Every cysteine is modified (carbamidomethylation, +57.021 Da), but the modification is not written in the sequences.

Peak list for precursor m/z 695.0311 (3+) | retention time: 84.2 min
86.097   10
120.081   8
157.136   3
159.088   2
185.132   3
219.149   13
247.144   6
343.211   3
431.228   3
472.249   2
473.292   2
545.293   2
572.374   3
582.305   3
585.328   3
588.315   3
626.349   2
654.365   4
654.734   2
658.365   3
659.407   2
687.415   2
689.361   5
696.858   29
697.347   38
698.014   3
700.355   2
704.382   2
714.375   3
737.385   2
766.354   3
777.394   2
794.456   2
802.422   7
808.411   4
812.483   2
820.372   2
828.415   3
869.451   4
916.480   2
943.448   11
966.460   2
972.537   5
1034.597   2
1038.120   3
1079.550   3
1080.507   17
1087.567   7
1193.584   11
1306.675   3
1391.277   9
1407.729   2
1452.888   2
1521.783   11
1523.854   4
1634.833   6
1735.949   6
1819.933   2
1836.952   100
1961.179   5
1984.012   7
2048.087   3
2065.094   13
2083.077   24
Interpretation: VFTTINTILHDNELEPAR 50% / VFTTLNTILHDNELEPAR 50%
I/L variants: identical fragment masses.
Peak labels (top candidate): 86.10 -> Imm-L/I, 120.08 -> Imm-F, 219.15 -> a2+, 247.14 -> b2+, 343.21 -> y3+, 431.23 -> b4-H2O+, 472.25 -> y4+, 585.33 -> y5+, 658.37 -> b6-H2O+, 689.36 -> prec-NH3+++, 697.35 -> y6-NH3+, 714.38 -> y6+, 828.42 -> y7+, 943.45 -> y8+, 1080.51 -> y9+, 1193.58 -> y10+, 1306.68 -> y11+, 1407.73 -> y12+, 1521.78 -> y13+, 1634.83 -> y14+, 1819.93 -> b16-H2O+, 1836.95 -> y16+, 1984.01 -> y17+, 2083.08 -> prec+

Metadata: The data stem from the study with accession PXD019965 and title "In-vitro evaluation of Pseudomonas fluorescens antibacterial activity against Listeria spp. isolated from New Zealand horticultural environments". The material is from Pseudomonas fluorescens. Cultures grown 24 h in BHI broth, pelleted; whole-cell lysates urea-denatured, cysteines alkylated with iodoacetamide, trypsin digested; nanoLC-MS/MS on TripleTOF 6600 with information-dependent acquisition, ProteinPilot search against UniProt P. fluorescens. The sample: material: cells; medium: BHI broth; time: 24 h growth; extract: whole-cell lysate, tryptic digest. Protease for the digest: trypsin. Spectrometer: TripleTOF 6600.